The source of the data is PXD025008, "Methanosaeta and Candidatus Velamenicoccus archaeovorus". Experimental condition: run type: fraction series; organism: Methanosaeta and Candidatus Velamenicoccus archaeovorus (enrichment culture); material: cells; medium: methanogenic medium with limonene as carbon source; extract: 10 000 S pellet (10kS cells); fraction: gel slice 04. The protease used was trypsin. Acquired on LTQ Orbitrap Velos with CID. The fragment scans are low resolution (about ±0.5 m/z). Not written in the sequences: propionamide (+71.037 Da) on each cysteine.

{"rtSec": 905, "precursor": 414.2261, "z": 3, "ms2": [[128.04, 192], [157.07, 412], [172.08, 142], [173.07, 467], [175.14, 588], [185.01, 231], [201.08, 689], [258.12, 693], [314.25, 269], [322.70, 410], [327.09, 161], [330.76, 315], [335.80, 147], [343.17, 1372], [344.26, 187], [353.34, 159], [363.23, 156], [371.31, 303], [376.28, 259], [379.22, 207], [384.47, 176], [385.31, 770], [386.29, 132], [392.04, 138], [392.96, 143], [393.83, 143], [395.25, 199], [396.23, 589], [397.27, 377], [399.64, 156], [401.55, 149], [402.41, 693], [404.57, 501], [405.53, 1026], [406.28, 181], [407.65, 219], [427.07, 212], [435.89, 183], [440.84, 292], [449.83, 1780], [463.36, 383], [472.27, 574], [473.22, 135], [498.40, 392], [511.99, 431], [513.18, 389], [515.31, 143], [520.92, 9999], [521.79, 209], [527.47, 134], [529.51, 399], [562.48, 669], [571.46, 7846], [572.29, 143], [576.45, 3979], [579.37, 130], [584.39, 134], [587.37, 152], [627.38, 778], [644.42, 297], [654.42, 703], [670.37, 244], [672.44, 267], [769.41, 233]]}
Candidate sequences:
1. VTDRPTVEPAR [near certain, 99%]
Bonds covered: 8 of 10
Measured neutral mass: 1239.656 Da
Matched peaks: 173.07 a2, 175.14 y1, 201.08 b2, 343.17 y3, 449.83 b8++, 463.36 y8++, 498.40 b9++, 520.92 y9++, 571.46 y10++, 670.37 b6, 672.44 y6